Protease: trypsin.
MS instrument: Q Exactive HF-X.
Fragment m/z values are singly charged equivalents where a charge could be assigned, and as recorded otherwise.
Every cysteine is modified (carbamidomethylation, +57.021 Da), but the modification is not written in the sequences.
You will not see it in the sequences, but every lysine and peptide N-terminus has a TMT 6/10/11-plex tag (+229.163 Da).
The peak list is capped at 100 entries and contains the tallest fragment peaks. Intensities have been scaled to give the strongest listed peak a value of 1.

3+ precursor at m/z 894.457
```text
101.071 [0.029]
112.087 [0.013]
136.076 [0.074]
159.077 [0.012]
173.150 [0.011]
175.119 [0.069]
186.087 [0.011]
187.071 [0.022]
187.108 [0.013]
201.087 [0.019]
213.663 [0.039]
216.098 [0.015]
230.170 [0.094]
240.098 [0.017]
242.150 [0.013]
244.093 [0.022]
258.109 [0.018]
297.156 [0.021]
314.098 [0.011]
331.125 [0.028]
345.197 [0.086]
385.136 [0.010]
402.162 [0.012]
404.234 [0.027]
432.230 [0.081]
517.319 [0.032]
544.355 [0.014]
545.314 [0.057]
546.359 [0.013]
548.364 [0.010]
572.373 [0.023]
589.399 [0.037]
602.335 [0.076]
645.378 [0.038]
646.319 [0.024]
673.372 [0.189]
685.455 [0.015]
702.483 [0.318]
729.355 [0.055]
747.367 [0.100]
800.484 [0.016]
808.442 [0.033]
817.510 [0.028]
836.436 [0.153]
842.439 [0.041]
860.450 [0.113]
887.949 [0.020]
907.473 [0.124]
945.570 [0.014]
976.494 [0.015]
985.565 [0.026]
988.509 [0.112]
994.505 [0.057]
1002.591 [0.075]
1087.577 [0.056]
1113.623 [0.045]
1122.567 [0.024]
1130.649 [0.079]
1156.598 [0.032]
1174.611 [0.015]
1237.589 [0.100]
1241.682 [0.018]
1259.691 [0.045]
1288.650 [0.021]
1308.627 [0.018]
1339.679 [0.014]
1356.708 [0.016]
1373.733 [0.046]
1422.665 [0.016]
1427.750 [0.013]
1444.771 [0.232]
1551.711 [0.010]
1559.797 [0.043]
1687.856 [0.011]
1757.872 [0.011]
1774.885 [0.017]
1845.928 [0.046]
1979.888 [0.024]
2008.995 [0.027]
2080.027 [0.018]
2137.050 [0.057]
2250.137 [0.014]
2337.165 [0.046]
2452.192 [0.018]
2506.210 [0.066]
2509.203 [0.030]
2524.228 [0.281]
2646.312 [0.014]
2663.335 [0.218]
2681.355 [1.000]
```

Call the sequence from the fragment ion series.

The precursor appears at m/z 894.457 with charge 3+; its neutral mass is 2680.349 Da.

Start at 19.018 (water plus a proton) and follow the y series from the C-terminus:
y1 175.119: +156.101 = R
y3 589.399: +414.280 = a gap that may be G + K(+229.16) (this step gives no order)
y4 702.483: +113.084 = L/I
y5 817.510: +115.027 = D
y6 945.570: +128.060 = Q
y7 1002.591: +57.021 = G
y8 1130.649: +128.058 = Q
y9 1259.691: +129.042 = E
y10 1373.733: +114.042 = N
y11 1444.771: +71.038 = A
y12 1559.797: +115.026 = D
y13 1687.856: +128.059 = Q
y14 1774.885: +87.029 = S
y15 1845.928: +71.043 = A
y16 2008.995: +163.067 = Y
y17 2080.027: +71.032 = A
y18 2137.050: +57.023 = G
y19 2250.137: +113.087 = L/I
y20 2337.165: +87.028 = S
What remains between the final y ion and the whole peptide (MH+)? 344.19 = D with the terminal +229.16

Reading the b ions from the N-terminus, with a proton (1.007) as the start:
b1 345.197: +344.190 = D with the terminal +229.16
b2 432.230: +87.033 = S
b3 545.314: +113.084 = L/I
b4 602.335: +57.021 = G
b5 673.372: +71.037 = A
b6 836.436: +163.064 = Y
b7 907.473: +71.037 = A
b8 994.505: +87.032 = S
b9 1122.567: +128.062 = Q
b10 1237.589: +115.022 = D
b11 1308.627: +71.038 = A
b12 1422.665: +114.038 = N
b13 1551.711: +129.046 = E
b? 1979.888: +428.177 = a gap (residues unknown)

From these steps alone: DSLGAYASQDANEQGQDL<gap 414.280>R. Any L could be I.

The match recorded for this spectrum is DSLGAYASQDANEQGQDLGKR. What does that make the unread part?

GK(+229.16) weighs 414.279, for the gap of 414.280.
The peptide's calculated mass is 2680.346 Da.

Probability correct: 99%
Interpreted peaks: Imm-Q (101.07) | Imm-R-17 (112.09) | Imm-Y (136.08) | internal AS (159.08) | y1 (175.12) | internal AN (186.09) | internal DA (187.07) | internal SQ (216.10) | cleaved tag (230.17) | internal EQ-18 (240.10) | internal LGA (242.15) | internal QD (244.09) | internal EQ (258.11) | internal SQD (331.13) | b1 (345.20) | internal ASQD (402.16) | a2 (404.23) | b2 (432.23) | a3 (517.32) | b3 (545.31) | y3-17 (572.37) | y3 (589.40) | b4 (602.34) | a5 (645.38) | b5 (673.37) | y4-17 (685.46) | y4 (702.48) | y5-17 (800.48) | a6 (808.44) | y5 (817.51) | b6 (836.44) | y14^2 (887.95) | b7 (907.47) | y6 (945.57) | b8-18 (976.49) | y7-17 (985.57) | b8 (994.51) | y7 (1002.59) | y8-17 (1113.62) | b9 (1122.57) | y8 (1130.65) | b10 (1237.59) | y9-18 (1241.68) | y9 (1259.69) | b11 (1308.63) | y10-17 (1356.71) | y10 (1373.73) | b12 (1422.67) | y11-17 (1427.75) | y11 (1444.77) | b13 (1551.71) | y12 (1559.80) | y13 (1687.86) | y14-17 (1757.87) | y14 (1774.89) | y15 (1845.93) | b17 (1979.89) | y16 (2009.00) | y17 (2080.03) | y18 (2137.05) | y19 (2250.14) | y20 (2337.17) | parent (2681.36)